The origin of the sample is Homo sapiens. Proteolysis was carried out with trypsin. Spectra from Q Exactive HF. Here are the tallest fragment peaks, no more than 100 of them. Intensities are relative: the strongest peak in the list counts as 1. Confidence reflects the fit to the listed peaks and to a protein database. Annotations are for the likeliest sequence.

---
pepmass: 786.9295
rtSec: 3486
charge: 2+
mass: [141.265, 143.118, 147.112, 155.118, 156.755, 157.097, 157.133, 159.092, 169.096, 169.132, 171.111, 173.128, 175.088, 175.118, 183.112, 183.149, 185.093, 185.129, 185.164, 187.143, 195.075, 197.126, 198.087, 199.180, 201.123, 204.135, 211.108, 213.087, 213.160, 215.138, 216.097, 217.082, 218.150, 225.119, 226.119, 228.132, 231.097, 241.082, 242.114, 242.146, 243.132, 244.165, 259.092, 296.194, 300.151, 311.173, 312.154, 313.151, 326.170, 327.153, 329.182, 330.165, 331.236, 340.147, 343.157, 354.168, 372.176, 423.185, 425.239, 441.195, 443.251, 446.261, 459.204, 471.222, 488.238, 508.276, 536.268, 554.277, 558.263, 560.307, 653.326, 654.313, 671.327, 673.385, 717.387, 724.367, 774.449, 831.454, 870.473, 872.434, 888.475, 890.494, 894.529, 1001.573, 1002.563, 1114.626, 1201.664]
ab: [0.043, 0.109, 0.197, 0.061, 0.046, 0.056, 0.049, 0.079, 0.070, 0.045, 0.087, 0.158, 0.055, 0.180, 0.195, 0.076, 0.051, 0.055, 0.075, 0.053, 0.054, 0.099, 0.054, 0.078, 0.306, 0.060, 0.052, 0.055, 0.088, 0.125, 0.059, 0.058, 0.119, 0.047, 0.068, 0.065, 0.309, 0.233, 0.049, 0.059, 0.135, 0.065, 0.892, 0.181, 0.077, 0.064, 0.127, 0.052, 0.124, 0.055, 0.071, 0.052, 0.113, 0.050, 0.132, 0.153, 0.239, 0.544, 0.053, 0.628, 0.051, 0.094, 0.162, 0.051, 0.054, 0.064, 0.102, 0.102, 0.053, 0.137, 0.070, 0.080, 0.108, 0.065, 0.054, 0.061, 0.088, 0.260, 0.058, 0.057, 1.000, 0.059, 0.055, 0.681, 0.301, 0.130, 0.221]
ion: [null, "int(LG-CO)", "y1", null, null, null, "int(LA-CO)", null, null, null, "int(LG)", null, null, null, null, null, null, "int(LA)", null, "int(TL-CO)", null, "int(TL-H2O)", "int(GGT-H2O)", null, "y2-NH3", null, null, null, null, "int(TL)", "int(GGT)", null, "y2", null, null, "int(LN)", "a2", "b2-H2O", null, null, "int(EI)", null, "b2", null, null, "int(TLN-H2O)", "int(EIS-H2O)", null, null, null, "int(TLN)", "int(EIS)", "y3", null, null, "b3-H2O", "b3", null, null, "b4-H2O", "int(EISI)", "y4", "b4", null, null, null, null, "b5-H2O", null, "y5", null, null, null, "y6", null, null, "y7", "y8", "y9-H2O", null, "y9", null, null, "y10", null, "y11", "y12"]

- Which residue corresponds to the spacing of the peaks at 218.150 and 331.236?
  Spacing 113.086 -> leucine or isoleucine (L/I), residue mass 113.084.

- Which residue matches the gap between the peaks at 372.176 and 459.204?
  The separation is 87.028, consistent with serine (S) at residue mass 87.032.

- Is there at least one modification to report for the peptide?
  No.

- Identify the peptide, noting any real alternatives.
  EEISILGGTLNDLAK
Probability correct: 99%

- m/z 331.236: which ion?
  m/z 331.236 is assigned as y3, that is, the last 3 residues (LAK), charge 1+.

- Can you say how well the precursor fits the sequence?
  From the calculated m/z, 786.9276, an error of +2.4 ppm follows.

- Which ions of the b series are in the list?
  b2, b3 and b4.

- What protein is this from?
  Testis-specific gene 10 protein (TSGA10, Q9BZW7), residues 254 to 268.